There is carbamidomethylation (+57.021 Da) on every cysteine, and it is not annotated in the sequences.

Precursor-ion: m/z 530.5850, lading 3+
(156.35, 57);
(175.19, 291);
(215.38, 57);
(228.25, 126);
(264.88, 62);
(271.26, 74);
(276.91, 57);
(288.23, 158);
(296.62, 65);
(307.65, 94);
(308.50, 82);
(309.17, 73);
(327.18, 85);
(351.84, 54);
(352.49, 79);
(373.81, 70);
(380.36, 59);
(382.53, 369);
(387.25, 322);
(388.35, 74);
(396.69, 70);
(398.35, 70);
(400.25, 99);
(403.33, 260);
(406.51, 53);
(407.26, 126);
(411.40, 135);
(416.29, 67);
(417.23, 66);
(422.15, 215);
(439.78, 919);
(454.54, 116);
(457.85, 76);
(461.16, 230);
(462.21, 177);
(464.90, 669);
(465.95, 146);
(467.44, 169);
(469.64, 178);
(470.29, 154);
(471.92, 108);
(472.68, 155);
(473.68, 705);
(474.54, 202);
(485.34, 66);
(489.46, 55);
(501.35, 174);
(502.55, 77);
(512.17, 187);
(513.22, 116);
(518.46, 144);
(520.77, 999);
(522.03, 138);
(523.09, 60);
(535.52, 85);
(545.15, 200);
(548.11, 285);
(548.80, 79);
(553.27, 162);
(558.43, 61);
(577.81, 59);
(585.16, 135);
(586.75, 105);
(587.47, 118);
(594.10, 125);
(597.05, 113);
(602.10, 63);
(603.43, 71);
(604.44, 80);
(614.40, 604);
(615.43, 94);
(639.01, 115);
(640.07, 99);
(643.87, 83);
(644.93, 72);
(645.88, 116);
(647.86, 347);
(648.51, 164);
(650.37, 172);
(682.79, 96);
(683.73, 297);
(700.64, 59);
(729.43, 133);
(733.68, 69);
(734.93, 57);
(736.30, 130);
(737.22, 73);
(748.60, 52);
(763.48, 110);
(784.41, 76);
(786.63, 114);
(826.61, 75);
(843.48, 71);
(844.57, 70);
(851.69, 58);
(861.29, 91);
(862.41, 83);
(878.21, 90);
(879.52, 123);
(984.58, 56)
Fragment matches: b9-H3PO4²⁺ 439.78 | y5 614.40 | b8-H3PO4²⁺ 382.53 | y11²⁺ 647.86 | y3 387.25 | y12²⁺ 683.73 | y1 175.19 | y9²⁺ 548.11 | b8-H2O²⁺ or y7²⁺ 422.15 | b10²⁺ 545.15 | y4 501.35 | b11-H3PO4²⁺ 553.27 | y2 288.23 | y6 729.43 | y5 M+1 615.43 | b8 861.29 | y10²⁺ 604.44 | y4 M+1 502.55 | y3 M+1 388.35 | y7 843.48
Top hit: GS(ph)ASLHNNDINVLR [90%]; alternatively GSAS(ph)LHNNDINVLR [10%]
The fragments leave the site open.
Precursor error: -1.7 ppm; Share of listed intensity explained: 33%; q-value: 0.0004; Precursor neutral mass: 1588.733 Da; Residues whose order the peaks leave open: G1-S2, H6-N7

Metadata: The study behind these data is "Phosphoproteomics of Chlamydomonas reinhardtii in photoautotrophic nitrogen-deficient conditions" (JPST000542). Experimental condition: organism: Chlamydomonas reinhardtii; material: cells; medium: photoautotrophic, nitrogen-deficient, air with 5% CO2. Proteolysis was carried out with trypsin. Spectrometer: LTQ Orbitrap. MS2 resolution: low (0.5 m/z tolerance).